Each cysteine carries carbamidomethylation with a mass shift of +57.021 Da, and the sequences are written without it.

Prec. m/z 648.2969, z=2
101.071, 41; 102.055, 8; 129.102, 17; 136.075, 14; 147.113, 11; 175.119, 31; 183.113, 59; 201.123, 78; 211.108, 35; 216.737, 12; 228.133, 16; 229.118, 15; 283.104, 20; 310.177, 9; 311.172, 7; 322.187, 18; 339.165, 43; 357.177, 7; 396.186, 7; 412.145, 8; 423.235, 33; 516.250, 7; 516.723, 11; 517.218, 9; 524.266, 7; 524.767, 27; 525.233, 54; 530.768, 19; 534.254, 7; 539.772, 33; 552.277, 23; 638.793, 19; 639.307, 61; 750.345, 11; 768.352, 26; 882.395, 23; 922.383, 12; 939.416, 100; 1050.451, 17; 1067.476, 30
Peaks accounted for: 175.119 -> y(1)+, 322.187 -> y(2)+, 423.235 -> y(3)+, 552.277 -> y(4)+, 639.307 -> y(5)+, 768.352 -> y(6)+, 882.395 -> y(7)+, 939.416 -> y(8)+, 1067.476 -> y(9)+, 229.118 -> b(2)+, 357.177 -> b(3)+, 750.345 -> y(6)-H2O+, 922.383 -> y(8)-NH3+, 1050.451 -> y(9)-NH3+, 525.233 -> y(9)-H2O++, 211.108 -> b(2)-H2O+, 339.165 -> b(3)-H2O+, 396.186 -> b(4)-H2O+, 102.055 -> a(1)+, 201.123 -> a(2)+, 228.133 -> internal-VQ, 101.071 -> Imm-Q
Likeliest peptide: EVQGNESETFR
Assignment confidence: firm
Other possibilities: n/a
Chemical formula: C53H82N16O22
Monoisotopic mass: 1294.5790 Da
Backbone bonds with an ion: 9 of 10
Taxon: Mus musculus
Observed mass: 1294.579 Da

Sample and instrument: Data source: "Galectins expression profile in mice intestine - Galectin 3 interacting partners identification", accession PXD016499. In terms of species, the sample is from Mus musculus. Protease used: trypsin. The spectra were recorded with HCD fragmentation.